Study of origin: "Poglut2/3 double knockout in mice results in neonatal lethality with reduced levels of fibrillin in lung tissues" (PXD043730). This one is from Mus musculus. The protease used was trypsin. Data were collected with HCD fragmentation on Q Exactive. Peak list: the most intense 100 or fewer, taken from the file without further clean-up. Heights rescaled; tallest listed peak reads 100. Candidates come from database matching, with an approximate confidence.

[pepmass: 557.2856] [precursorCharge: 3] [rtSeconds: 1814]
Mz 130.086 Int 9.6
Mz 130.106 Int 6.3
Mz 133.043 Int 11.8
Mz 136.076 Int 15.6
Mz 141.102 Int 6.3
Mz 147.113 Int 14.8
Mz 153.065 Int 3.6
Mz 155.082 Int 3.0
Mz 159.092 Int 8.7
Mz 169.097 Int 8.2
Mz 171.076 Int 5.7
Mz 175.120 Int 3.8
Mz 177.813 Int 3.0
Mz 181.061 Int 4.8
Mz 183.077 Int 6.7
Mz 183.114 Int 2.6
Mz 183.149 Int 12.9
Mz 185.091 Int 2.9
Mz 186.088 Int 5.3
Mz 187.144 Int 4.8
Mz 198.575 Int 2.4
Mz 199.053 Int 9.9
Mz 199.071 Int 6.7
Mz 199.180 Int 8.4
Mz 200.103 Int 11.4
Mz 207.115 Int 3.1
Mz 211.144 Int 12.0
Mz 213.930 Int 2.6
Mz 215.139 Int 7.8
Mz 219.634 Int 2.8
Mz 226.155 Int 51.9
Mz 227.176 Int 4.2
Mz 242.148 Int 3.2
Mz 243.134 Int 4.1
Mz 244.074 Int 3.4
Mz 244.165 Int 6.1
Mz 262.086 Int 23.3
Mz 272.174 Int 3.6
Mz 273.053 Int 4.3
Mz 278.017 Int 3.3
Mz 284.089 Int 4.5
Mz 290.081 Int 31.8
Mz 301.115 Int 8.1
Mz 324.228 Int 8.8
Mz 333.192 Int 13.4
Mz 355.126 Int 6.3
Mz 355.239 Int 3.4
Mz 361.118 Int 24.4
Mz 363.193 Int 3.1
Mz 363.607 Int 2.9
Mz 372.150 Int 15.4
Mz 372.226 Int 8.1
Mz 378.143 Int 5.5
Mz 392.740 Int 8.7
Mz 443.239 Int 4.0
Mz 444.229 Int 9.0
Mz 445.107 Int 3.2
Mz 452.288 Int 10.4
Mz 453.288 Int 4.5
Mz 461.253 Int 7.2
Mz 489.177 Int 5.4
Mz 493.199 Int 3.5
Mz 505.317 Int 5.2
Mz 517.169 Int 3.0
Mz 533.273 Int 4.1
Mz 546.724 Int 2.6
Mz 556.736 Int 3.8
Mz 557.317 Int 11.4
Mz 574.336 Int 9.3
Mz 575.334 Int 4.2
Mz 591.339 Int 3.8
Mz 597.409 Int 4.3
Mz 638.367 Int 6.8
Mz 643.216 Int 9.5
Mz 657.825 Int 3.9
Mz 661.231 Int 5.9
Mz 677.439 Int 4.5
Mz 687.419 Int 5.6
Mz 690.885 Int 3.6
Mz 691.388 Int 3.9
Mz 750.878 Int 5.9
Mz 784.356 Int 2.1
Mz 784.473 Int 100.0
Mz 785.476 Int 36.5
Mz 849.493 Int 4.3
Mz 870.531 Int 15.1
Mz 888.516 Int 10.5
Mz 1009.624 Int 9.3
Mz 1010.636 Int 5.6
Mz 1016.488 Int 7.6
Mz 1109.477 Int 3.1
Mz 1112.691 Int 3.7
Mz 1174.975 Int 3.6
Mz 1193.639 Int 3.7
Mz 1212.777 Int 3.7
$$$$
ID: C[Carbamidomethyl]EAQGDPKPLIQWK
How sure: 99%
Modified residues: carbamidomethylation on C1 | Explained intensity: 66% | Backbone bonds with an ion: 10 of 13 | Protein match: Inactive tyrosine-protein kinase 7 (Ptk7, Q8BKG3) | Organism: Mus musculus | Order not shown by the fragments: C1-E2, G5-D6, P7-K8
Assigned peaks: y(6) (784.473), int PK (226.155), y(6) iso1 (785.476), b(2) (290.081), b(3) (361.118), a(2) (262.086), int AQGD (372.150), y(1) (147.113), y(2) (333.192), int PL-28 (183.149), int PL (211.144), a(1) (133.043), int AQ (200.103), int PLIQ (452.288), y(1)-17 (130.086), b(6)-18 (643.216), y(4) (574.336), y(8) (1009.624), y(3)-17 (444.229), int PLI (324.228), y(6)^2 (392.740), immonium W (159.092), int LI-28 (199.180), int QGD (301.115), y(3) (461.253), int PLIQW (638.367), b(6) (661.231), y(5) (687.419), y(8) iso1 (1010.636), b(4) (489.177), int QG (186.088), y(8)^2 (505.317), int PLIQ iso1 (453.288), int PKPLIQ (677.439), int LI (227.176), y(4) iso1 (575.334), y(3)-18 (443.239), y(12)^2 iso1 (691.388), y(10)^2 (591.339), y(12)^2 (690.885), int IQ (242.148)